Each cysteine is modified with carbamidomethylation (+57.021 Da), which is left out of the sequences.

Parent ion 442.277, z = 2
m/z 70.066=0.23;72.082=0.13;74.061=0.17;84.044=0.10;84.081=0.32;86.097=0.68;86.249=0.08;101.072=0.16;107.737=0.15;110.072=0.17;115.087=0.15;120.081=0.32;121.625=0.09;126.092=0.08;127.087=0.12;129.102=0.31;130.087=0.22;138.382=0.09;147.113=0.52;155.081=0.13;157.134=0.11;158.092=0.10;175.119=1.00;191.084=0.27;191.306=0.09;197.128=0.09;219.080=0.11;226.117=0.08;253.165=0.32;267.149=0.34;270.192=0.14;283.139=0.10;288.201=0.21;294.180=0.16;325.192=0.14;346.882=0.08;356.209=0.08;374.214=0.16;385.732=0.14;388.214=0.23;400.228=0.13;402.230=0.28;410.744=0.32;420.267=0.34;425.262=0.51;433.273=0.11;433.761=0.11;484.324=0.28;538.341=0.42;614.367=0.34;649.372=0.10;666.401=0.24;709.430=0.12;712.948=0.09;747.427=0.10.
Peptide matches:
- IRLTPQR: likely
Observed mass: 882.539 Da
Peak annotations:
- 175.119: y1
- 400.228: y3
- 614.367: y5
- 385.732: y6++
- 270.192: b2
- 484.324: b4
- 709.430: b6
- 158.092: y1-NH3
- 253.165: b2-NH3
- 433.273: p-H2O++
- 433.761: p-NH3++
- 70.066: immonium P
- 74.061: immonium T
- 84.044: immonium Q-NH3
- 86.097: immonium L/I
- 101.072: immonium Q

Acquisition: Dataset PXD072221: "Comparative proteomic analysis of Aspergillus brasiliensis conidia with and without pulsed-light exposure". Sample source (organism): Aspergillus brasiliensis CBS 101740. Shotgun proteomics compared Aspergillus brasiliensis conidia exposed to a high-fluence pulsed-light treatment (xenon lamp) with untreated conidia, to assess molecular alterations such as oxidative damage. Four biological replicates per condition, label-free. Sample conditions: strain: CBS 101740; material: conidia; treatment: pulsed light; dose: 1.24 J/cm2. Enzymatic digestion was performed using trypsin. Acquired on Q Exactive HF.